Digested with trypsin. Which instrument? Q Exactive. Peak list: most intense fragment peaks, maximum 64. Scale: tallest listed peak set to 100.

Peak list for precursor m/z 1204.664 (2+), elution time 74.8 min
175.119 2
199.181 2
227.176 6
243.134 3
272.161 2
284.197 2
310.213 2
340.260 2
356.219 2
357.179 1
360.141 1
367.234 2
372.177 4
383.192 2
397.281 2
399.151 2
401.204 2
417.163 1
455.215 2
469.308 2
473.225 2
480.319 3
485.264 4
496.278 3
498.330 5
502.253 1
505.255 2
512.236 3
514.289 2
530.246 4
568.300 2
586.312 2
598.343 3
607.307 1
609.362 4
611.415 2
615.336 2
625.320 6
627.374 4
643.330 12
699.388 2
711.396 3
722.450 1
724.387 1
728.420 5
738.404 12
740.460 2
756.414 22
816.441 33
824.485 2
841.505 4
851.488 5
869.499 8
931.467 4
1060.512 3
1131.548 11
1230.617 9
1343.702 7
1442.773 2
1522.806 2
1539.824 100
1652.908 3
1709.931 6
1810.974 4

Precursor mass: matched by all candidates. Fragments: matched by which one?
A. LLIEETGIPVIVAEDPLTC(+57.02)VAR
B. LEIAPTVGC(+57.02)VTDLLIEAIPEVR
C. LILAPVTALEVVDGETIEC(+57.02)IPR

A; LLIEETGIPVIVAEDPLTC(+57.02)VAR.

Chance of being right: 99%
Peak assignments: y1 = 175.119, a2 = 199.181, b2 = 227.176, int. IE = 243.134, int. TGI = 272.161, int. IVA = 284.197, int. IPV = 310.213, b3 = 340.260, int. LIE = 356.219, int. EET = 360.141, int. GIPV = 367.234, int. IEE = 372.177, int. ETGI = 401.204, int. EETG = 417.163, int. EDPL = 455.215, b4 = 469.308, int. IEET = 473.225, int. PVIVA = 480.319, int. LIEE = 485.264, y4 = 505.255, b5 = 598.343, int. PVIVAE = 609.362, b6 = 699.388, a7 = 728.420, b7-H2O = 738.404, b7 = 756.414, y7 = 816.441, a8 = 841.505, b8-H2O = 851.488, b8 = 869.499, y8 = 931.467, y9 = 1060.512, y10 = 1131.548, y11 = 1230.617, y12 = 1343.702, y13 = 1442.773, y14-NH3 = 1522.806, y14 = 1539.824, y15 = 1652.908, y16 = 1709.931, y17 = 1810.974